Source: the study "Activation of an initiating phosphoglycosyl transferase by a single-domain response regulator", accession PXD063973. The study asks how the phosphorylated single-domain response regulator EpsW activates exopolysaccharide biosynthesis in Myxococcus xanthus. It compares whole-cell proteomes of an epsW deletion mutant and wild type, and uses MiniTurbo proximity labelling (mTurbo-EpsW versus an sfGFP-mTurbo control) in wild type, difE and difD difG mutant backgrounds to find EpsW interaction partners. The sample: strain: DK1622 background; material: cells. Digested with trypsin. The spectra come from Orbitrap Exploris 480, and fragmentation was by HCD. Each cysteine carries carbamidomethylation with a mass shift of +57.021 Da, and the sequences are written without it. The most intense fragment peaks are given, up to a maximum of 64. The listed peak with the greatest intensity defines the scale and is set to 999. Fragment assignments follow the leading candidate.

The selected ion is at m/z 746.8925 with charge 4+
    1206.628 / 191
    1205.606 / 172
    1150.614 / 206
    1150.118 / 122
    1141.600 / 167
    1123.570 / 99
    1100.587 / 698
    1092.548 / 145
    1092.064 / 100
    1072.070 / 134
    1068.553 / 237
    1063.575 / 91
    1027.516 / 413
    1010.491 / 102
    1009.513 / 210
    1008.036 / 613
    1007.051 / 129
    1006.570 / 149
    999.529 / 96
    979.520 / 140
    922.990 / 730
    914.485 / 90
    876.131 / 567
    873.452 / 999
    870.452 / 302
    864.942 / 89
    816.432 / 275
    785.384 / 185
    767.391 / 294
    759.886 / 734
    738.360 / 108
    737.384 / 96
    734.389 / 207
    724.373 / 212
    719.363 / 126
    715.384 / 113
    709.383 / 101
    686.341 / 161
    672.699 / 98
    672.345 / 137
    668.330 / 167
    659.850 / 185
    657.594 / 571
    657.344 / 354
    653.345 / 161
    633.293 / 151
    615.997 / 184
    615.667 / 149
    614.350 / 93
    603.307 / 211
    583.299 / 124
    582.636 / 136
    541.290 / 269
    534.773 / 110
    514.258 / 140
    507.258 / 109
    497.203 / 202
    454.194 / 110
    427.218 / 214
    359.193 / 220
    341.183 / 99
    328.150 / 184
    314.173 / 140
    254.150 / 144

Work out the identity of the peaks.
y5	541.290
y10	1068.553
y10 2+	534.773
y11	1205.606
y11 2+	603.307
y12 2+	659.850
y13 2+	724.373
y14 2+	759.886
y15 2+	816.432
y16 2+	873.452
y16 3+	582.636
y17 2+	922.990
y17 3+	615.667
y18 2+	979.520
y18 3+	653.345
y19 2+	1008.036
y20 2+	1072.070
y22 2+	1150.118
y25 3+	876.131
b4	359.193
b7	686.341
b11	1027.516
b22 2+	1100.587
y16-NH3 2+	864.942
y17-NH3 2+	914.485
y19-NH3 2+	999.529
y21-NH3 2+	1092.064
y22-NH3 2+	1141.600
b3-H2O	254.150
b4-H2O	341.183
b7-H2O	668.330
b8-H2O	767.391
b11-H2O	1009.513
b11-NH3	1010.491
b12-NH3	1123.570
int LAE	314.173
int PTE	328.150
int PTEV	427.218
y17 3+ iso1	615.997
y22 2+ iso1	1150.614

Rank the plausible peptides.
ITGSPTEVGQGLVNLAELHGLLEDHAASR (firm, 99%)

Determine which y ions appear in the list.
y5, y10, y11, y12, y13, y14, y15, y16, y17, y18, y19, y20, y22 and y25.

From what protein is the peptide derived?
Tetratricopeptide repeat protein (MXAN_4959, Q1D2K8), residues 29 to 57.

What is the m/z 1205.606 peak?
m/z 1205.606 = y11; the last 11 residues (HGLLEDHAASR), charge 1+.